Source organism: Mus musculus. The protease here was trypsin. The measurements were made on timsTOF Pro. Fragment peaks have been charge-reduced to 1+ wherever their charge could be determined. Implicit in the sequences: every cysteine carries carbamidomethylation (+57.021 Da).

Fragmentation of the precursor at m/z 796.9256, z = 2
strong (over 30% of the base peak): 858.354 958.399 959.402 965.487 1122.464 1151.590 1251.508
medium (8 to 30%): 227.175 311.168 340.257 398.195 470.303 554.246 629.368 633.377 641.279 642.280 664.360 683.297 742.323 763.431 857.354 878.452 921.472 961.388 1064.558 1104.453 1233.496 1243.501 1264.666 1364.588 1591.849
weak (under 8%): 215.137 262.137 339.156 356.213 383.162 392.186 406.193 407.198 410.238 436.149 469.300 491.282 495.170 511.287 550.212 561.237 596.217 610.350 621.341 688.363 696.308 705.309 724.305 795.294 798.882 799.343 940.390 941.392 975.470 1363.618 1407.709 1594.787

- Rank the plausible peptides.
  #1 LSQLSVSDVTTSSLR 99%

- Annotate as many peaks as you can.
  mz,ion
311.168,b3-H2O+
511.287,b5-H2O+
610.350,b6-H2O+
664.360,y6+
688.363,y13-NH3++
763.431,y7+
878.452,y8+
965.487,y9+
1064.558,y10+
1151.590,y11+
1264.666,y12+

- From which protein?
  Tenascin XB (Tnxb, A0A5F8MPH8), residues 3770 to 3784 (not unique: other genes encoding it, 1).

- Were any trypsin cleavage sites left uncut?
  No site was missed.